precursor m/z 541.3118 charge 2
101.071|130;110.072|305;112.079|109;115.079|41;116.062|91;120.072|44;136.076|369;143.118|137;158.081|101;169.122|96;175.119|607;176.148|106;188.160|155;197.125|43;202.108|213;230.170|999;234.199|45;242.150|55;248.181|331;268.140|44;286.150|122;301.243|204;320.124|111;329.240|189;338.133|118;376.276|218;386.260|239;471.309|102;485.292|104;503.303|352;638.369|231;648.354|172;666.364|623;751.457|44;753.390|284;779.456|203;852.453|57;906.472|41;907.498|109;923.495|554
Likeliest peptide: (tmt)-VSSYLQR (0.98)
Modifications: a TMT 6/10/11-plex tag on the N-terminus; Precursor error: -3.7 ppm; Matched intensity: 61%; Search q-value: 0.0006
Fragment assignments: 230.170 tag ion, 666.364 b4, 175.119 y1, 136.076 imm. Y, 503.303 b3, 753.390 y6, 638.369 a4, 301.243 a1, 779.456 b5, 329.240 b1, 648.354 b4-H2O, 101.071 imm. Q, 286.150 y2-NH3, 338.133 internal-SSY, 320.124 internal-SSY-H2O, 485.292 b3-H2O, 242.150 internal-LQ, 751.457 a5

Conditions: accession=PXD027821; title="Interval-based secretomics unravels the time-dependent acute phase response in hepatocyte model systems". The sample derives from Homo sapiens. The study measures time-resolved protein secretion of the hepatocyte cell lines HepG2 and HepaRG after acute-phase stimulation with IL1b or IL6, using short serum-free collection windows over several days. It also tests ADAM and matrix metalloprotease inhibitors, such as TAPI-0, for their effect on cell surface shedding. Samples were multiplexed with TMT labels. Sample details: material: secretome (cell culture supernatant). Digestion enzyme: trypsin. Data were collected on Q Exactive.